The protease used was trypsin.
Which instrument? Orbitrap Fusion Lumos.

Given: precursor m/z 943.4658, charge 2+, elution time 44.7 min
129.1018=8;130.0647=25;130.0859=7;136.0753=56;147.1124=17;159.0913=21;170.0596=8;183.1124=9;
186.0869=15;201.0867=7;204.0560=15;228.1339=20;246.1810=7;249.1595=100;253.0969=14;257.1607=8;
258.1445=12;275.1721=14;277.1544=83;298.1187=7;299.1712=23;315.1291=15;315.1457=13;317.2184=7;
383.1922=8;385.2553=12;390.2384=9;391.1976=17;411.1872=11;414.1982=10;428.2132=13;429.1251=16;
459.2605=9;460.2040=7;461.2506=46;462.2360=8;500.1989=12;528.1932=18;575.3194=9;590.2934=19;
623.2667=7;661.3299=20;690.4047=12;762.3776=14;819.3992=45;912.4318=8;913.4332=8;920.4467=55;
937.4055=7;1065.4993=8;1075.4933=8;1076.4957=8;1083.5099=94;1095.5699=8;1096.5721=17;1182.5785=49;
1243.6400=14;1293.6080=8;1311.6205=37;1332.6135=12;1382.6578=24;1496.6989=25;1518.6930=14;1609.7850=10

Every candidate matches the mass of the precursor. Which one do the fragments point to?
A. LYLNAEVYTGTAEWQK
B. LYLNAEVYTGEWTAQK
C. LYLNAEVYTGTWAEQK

A

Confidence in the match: secure
Annotated peaks:
y1-H2O 129.10
y1-NH3 130.09
immonium Y 136.08
y1 147.11
immonium W 159.09
internal-NA 186.09
internal-AE 201.09
internal-LN 228.13
a2 249.16
y2-H2O 257.16
y2-NH3 258.14
y2 275.17
b2 277.15
internal-LNA 299.17
internal-NAE 315.13
internal-WQ 315.15
b3 390.24
internal-YLN 391.20
internal-NAEV 414.20
internal-LNAE 428.21
y3 461.25
internal-YLNA 462.24
b5 575.32
y4 590.29
y5 661.33
y6 762.38
y7 819.40
y8 920.45
y9-H2O 1065.50
y9 1083.51
y10 1182.58
y11-H2O 1293.61
y11 1311.62
y12 1382.66
y13 1496.70
y14 1609.79